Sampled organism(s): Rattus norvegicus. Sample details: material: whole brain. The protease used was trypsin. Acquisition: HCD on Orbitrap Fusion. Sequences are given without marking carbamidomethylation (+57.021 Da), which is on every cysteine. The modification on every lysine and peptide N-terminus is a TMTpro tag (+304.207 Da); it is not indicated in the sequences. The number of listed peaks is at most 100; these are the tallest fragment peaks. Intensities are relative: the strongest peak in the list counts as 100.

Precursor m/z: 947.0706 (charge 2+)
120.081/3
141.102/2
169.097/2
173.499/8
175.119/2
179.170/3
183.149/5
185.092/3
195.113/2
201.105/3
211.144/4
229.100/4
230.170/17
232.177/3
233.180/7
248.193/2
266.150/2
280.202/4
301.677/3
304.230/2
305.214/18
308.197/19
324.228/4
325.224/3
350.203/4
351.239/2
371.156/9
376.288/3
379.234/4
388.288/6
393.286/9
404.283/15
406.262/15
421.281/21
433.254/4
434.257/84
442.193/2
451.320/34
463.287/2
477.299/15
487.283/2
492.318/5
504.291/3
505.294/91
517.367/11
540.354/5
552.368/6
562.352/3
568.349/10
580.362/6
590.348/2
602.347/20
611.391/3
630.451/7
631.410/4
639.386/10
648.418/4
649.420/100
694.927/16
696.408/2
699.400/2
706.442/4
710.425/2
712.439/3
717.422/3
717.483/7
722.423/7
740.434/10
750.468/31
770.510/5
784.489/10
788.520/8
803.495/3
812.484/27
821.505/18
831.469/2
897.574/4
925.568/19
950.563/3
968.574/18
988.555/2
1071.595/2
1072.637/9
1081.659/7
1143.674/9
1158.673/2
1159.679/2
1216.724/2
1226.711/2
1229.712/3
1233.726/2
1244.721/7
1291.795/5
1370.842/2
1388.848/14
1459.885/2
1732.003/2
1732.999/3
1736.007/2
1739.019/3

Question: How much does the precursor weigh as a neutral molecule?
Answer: The expression (m/z − 1.00728) × 2 evaluates to 1892.127 Da.

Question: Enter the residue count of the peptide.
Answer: Residues: 12.

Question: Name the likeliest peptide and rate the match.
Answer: EAPPIIFATPTK, very high

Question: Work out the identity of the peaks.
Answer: {"120.081": "F immonium", "141.102": "internal AP-CO", "169.097": "internal AP", "183.149": "internal PI-CO", "195.113": "internal PP", "211.144": "internal PI", "266.150": "internal APP", "305.214": "intact tag", "308.197": "internal PPI", "324.228": "internal PII", "379.234": "internal APPI", "406.262": "a1", "421.281": "internal PPII", "434.257": "b1", "451.320": "y1", "477.299": "a2", "487.283": "b2-H2O", "505.294": "b2", "552.368": "y2", "568.349": "internal PPIIF", "602.347": "b3", "631.410": "y3-H2O", "639.386": "internal PPIIFA", "649.420": "y3", "694.927": "y10 2+", "699.400": "b4", "750.468": "y4", "784.489": "a5", "803.495": "y5-H2O", "812.484": "b5", "821.505": "y5", "897.574": "a6", "925.568": "b6", "950.563": "y6-H2O", "968.574": "y6", "1072.637": "b7", "1081.659": "y7", "1143.674": "b8", "1216.724": "a9", "1226.711": "b9-H2O", "1244.721": "b9", "1291.795": "y9", "1370.842": "y10-H2O", "1388.848": "y10", "1459.885": "y11"}

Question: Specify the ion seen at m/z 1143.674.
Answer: mz=1143.674; ion=b8; description=the first 8 residues (EAPPIIFA), charge 1+